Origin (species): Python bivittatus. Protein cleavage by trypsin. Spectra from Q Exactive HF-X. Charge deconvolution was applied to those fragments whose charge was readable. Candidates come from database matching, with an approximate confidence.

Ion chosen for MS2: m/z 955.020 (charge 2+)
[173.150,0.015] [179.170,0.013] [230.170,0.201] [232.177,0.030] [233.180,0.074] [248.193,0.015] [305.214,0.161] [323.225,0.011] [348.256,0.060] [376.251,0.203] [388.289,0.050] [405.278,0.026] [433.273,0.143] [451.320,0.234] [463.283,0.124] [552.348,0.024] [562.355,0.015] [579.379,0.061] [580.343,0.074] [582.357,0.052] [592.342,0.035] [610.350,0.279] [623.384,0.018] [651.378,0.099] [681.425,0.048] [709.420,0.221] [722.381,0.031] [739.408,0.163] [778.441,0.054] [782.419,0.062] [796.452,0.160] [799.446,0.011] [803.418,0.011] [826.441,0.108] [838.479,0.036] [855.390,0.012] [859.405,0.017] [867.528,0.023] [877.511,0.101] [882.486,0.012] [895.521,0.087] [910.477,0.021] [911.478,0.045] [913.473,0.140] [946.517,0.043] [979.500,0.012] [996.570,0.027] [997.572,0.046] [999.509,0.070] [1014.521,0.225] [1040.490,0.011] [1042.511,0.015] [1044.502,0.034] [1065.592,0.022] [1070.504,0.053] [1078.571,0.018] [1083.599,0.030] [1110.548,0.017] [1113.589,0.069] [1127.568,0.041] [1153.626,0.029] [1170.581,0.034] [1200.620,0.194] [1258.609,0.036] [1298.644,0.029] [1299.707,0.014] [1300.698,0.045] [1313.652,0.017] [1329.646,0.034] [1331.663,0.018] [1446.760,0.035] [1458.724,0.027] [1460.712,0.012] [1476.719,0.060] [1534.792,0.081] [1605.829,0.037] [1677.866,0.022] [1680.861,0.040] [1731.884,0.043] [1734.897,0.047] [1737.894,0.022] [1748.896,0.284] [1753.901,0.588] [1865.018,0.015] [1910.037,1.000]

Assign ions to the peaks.
305.214 tag ion
348.256 a1
376.251 b1
451.320 y1
463.283 b2
562.355 y2-17
579.379 y2
582.357 a3
592.342 b3-18
610.350 b3
681.425 a4
709.420 b4
722.381 y3-17
739.408 y3
778.441 b5-18
796.452 b5
826.441 y4
867.528 a6
877.511 b6-18
895.521 b6
913.473 y5
996.570 b7
1014.521 y6
1065.592 b8-18
1083.599 b8
1113.589 y7
1200.620 y8
1446.760 y10
1458.724 b11

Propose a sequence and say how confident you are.
- [TMTpro]-ASFVSVTSSC[Carbamidomethyl]QK[TMTpro]: 99%